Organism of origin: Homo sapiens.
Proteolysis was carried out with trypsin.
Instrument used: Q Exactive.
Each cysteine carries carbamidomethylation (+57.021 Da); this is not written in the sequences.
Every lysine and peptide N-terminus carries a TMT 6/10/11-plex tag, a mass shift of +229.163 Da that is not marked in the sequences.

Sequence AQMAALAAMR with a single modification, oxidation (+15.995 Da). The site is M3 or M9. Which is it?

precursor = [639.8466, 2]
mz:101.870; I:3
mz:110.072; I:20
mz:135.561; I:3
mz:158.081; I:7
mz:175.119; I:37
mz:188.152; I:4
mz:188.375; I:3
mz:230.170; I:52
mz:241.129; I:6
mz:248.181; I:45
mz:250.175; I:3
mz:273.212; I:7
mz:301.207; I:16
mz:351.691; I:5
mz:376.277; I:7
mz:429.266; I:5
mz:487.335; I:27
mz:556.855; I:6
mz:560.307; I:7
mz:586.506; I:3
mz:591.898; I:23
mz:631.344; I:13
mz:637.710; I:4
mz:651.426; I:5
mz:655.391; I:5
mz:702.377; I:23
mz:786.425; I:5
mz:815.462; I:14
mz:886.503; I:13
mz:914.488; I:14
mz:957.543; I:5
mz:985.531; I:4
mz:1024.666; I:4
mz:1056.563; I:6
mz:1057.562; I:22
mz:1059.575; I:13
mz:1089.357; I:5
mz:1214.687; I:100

Site: M9. Peptide: AQMAALAAM[Oxidation]R. Fits M9, not M3: b5 at 702.377, b6 at 815.462 and b7 at 886.503.

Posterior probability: 0.99
Fragment matches: 175.12 = y1 +R | 301.21 = b1 +A | 429.27 = b2 +Q | 560.31 = b3 +M | 631.34 = b4 +A | 702.38 = b5 +A | 815.46 = b6 +L | 886.50 = b7 +A | 957.54 = b8 +A | 655.39 = y7-CH4SO | 786.43 = y8-CH4SO | 914.49 = y9-CH4SO | 273.21 = a1 | 230.17 = intact tag